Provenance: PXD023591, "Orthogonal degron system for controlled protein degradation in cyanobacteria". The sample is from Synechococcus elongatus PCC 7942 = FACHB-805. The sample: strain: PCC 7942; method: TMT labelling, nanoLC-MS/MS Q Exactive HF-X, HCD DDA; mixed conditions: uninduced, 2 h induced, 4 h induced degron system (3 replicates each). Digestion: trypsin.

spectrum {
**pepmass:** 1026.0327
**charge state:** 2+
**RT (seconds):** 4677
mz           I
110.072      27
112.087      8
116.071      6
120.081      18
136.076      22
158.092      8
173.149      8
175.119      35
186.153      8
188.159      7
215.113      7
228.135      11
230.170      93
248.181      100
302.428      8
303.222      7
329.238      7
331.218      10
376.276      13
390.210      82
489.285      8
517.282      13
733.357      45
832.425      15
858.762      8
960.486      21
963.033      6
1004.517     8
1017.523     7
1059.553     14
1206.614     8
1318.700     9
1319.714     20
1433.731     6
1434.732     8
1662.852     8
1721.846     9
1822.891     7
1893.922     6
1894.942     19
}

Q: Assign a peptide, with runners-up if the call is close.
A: (+229.16)-TGETDVQVFLNLDGTGR [0.99]

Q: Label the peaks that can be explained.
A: y1 +R = 175.12 | y4 +GTG = 390.21 | y12 = 1318.70 | b1 +(+229.16)-T = 331.22 | b3 +GE = 517.28 | b5 +TD = 733.36 | b6 +V = 832.43 | b7 +Q = 960.49 | b8 +V = 1059.55 | b9 +F = 1206.61 | b10 +L = 1319.71 | y1-NH3 = 158.09 | y2-NH3 = 215.11 | a1 = 303.22 | a3 = 489.29 | prec-NH3^2 = 1017.52 | internal-VQ = 228.14 | Imm-R-NH3 = 112.09 | Imm-F = 120.08 | cleaved tag = 230.17

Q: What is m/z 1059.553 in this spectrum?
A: m/z 1059.553 is due to b8, that is, the first 8 residues (TGETDVQV), charge 1+.

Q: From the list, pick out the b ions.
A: b1, b3, b5, b6, b7, b8, b9 and b10.